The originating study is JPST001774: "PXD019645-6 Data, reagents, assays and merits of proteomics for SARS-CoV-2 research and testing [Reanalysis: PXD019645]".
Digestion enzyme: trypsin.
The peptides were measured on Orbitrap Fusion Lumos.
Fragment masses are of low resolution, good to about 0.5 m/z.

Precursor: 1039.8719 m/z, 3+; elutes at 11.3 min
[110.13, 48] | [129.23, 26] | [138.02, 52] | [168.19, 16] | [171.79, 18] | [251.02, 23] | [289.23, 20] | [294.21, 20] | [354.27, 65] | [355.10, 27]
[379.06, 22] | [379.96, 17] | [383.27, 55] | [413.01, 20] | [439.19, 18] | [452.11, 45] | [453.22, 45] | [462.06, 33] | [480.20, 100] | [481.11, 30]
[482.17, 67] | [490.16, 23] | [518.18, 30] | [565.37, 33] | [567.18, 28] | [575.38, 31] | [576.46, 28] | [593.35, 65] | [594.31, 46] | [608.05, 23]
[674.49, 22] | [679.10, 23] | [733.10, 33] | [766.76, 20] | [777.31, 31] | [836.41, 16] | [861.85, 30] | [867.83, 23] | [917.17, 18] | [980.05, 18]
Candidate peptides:
1. ASPSHIPSVVVLPITQQGYQHEYVDQPK, probability 0.60
Peak labels: 480.20 = b5, 354.27 = y3-H2O, 593.35 = b6, 110.13 = Imm-H, 777.31 = b8, 481.11 = b5 iso1